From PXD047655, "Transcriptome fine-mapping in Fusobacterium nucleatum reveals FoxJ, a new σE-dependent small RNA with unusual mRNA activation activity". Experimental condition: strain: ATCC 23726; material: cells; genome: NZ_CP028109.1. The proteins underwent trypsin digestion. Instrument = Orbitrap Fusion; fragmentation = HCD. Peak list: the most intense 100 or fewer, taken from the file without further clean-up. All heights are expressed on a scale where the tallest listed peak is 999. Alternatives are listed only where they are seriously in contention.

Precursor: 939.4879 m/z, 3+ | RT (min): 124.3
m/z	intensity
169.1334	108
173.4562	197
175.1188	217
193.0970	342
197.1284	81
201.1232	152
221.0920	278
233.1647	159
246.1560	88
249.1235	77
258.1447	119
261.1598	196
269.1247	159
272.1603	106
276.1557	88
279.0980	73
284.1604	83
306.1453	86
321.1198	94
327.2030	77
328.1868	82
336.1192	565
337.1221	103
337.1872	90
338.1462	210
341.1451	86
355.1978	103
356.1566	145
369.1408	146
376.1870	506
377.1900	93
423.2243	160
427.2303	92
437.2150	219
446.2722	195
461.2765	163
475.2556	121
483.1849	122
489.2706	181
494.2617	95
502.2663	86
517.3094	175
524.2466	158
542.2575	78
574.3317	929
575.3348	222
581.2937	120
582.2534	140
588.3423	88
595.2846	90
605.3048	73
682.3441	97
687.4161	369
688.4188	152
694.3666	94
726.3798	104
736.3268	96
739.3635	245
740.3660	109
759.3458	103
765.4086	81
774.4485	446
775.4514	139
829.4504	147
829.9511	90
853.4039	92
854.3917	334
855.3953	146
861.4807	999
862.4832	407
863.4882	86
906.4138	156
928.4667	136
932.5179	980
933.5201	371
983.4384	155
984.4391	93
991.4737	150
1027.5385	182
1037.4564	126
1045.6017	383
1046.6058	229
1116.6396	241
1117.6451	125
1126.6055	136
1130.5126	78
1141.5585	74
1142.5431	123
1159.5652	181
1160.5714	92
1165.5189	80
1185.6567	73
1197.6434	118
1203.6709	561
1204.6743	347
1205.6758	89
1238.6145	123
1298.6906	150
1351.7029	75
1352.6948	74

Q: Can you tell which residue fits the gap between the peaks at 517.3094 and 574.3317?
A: Gap: 57.0223 | Match: glycine (G) | Residue mass: 57.0215

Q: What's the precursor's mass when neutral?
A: That works out to 2815.442 Da: (m/z − 1.00728) × 3.

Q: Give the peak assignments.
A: 861.4807 (y9) | 932.5179 (y10) | 574.3317 (y6) | 1203.6709 (y13) | 376.1870 (b3) | 774.4485 (y8) | 862.4832 (y9+i) | 1045.6017 (y11) | 933.5201 (y10+i) | 687.4161 (y7) | 1204.6743 (y13+i) | 1116.6396 (y12) | 1046.6058 (y11+i) | 575.3348 (y6+i) | 437.2150 (internal-PAPGGG) | 175.1188 (y1) | 261.1598 (b2) | 446.2722 (y4) | 489.2706 (b4) | 1159.5652 (b11) | 517.3094 (y5) | 461.2765 (a4) | 233.1647 (a2) | 269.1247 (internal-PGGG) | 688.4188 (y7+i) | 201.1232 (internal-SL) | 991.4737 (b9) | 829.4504 (y19^2) | 356.1566 (internal-PGGGS) | 775.4514 (y8+i) | 1117.6451 (y12+i) | 1238.6145 (b12-H2O) | 1142.5431 (b11-NH3) | 258.1447 (internal-VSA) | 272.1603 (internal-SAL) | 377.1900 (b3+i) | 1160.5714 (b11+i) | 829.9511 (y19^2+i) | 1205.6758 (y13+2i) | 246.1560 (y2) | 588.3423 (b5) | 863.4882 (y9+2i) | 328.1868 (internal-DIV) | 1141.5585 (b11-H2O) | 1185.6567 (y13-H2O)

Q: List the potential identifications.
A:
- FLDIVDSNSPAPGGGSVSALASSLGASLAR - almost certain, 99%

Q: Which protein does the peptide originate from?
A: Formiminotransferase-cyclodeaminase (HMPREF0397_0587, D5RBK2), residues 11 to 40.

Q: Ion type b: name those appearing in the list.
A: b2, b3, b4, b5, b9 and b11.

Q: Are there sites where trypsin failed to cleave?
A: Zero.